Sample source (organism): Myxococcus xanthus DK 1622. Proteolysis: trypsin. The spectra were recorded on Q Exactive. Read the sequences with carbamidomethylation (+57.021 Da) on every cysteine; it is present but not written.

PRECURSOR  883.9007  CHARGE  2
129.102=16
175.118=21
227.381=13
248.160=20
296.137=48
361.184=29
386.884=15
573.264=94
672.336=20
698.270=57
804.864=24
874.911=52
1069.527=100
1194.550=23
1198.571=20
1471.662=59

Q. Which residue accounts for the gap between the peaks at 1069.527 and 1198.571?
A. They sit 129.044 apart, and that matches glutamate (E) (residue mass 129.043).

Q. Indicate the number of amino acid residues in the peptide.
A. The peptide has 17 residues.

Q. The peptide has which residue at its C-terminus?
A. The residue is arginine (R).

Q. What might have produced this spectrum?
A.
* TGHGSEEPTAQVPDADR (99%)

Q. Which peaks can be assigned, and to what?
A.
175.118 → y1
296.137 → b3
361.184 → y3
573.264 → y5
672.336 → y6
698.270 → b7
804.864 → y15(2+)
874.911 → p-H2O(2+)
1069.527 → y10
1194.550 → b12
1198.571 → y11
1471.662 → y14

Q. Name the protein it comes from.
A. von Willebrand factor type A domain protein (MXAN_0776, Q1DE81), residues 161 to 177.

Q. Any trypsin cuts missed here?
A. No.

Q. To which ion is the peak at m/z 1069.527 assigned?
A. m/z: 1069.527 | Ion: y10 | Description: the last 10 residues (PTAQVPDADR), charge 1+

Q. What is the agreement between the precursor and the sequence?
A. Calc. m/z 883.9006, error +0.1 ppm.